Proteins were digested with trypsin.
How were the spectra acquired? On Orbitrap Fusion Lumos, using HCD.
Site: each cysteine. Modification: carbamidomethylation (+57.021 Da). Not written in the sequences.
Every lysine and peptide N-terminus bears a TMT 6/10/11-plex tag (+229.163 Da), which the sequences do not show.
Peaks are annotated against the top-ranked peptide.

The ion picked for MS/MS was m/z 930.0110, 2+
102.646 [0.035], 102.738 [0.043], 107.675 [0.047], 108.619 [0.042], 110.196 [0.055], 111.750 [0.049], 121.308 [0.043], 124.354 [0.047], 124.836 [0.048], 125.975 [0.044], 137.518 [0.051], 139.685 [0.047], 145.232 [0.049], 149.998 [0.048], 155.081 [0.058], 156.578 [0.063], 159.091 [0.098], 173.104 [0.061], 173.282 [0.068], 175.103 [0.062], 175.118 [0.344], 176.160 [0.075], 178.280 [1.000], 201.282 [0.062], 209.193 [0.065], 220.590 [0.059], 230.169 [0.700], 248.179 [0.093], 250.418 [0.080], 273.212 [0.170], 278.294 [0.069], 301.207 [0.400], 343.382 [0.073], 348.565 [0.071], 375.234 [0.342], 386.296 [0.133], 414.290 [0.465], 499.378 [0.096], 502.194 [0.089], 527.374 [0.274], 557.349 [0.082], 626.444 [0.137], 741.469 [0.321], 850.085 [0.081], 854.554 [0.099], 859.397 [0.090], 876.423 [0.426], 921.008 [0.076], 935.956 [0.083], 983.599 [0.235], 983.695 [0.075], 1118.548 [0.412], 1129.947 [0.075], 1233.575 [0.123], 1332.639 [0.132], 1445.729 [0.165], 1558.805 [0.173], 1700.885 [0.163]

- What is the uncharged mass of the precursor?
  The expression (m/z − 1.00728) × 2 evaluates to 1858.007 Da.

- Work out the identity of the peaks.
  175.12 = y(1), 375.23 = y(3), 876.42 = y(8), 1118.55 = y(10), 1233.58 = y(11), 1332.64 = y(12), 1445.73 = y(13), 1558.81 = y(14), 301.21 = b(1), 414.29 = b(2), 527.37 = b(3), 626.44 = b(4), 741.47 = b(5), 854.55 = b(6), 983.60 = b(7), 859.40 = y(8)-NH3, 273.21 = a(1), 386.30 = a(2), 499.38 = a(3), 921.01 = precursor-H2O²⁺, 155.08 = internal PG, 502.19 = internal PGTMD, 230.17 = intact tag

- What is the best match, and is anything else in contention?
  ALLVDLEPGTMDSIR
Match confidence: 99%

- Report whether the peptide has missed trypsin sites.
  None were missed.

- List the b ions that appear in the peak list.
  b1, b2, b3, b4, b5, b6 and b7.

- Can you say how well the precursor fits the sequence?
  By calculation the m/z is 930.0109, which means an error of +0.1 ppm.

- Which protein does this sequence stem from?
  Tubulin beta chain (TUBB1, A0A8C0T7N2, Canis lupus), residues 63 to 77.